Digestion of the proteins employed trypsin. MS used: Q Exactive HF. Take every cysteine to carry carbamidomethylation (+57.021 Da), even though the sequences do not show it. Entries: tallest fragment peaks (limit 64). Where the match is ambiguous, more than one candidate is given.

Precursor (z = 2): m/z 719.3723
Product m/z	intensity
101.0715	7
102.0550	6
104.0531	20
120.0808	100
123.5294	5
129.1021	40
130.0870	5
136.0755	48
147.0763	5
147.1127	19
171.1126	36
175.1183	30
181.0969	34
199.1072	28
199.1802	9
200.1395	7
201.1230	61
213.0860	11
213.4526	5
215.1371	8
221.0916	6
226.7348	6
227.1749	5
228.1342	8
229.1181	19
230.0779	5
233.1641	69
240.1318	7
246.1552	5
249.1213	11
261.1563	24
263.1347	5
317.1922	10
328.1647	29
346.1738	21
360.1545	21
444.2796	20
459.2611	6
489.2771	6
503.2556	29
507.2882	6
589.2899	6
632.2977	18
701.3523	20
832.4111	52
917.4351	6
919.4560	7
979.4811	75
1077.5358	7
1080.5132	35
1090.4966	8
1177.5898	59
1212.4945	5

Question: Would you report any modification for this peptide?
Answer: No, nothing to report.

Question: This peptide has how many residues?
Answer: 13 residues long.

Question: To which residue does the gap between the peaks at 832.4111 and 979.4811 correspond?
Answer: Delta = 147.0700; match: phenylalanine (F) (residue mass 147.0684).

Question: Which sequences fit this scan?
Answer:
1) FIPTFLSEGEAAR [0.99]

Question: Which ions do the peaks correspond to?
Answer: {"y1 +R": 175.1183, "y2 +A": 246.1552, "y3 +A": 317.1922, "y5 +GE": 503.2556, "y6 +E": 632.2977, "y8 +LS": 832.4111, "y9 +F": 979.4811, "y11 +PT": 1177.5898, "y11(2+)": 589.2899, "b2 +FI": 261.1563, "b4 +PT": 459.2611, "a2": 233.1641, "internal PT-CO": 171.1126, "internal PT-H2O": 181.0969, "internal PT": 199.1072, "internal LS": 201.1230, "internal TF": 249.1213, "internal PTF-H2O": 328.1647, "internal PTF": 346.1738, "imm. E": 102.0550, "imm. F": 120.0808}

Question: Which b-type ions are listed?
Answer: b2 and b4.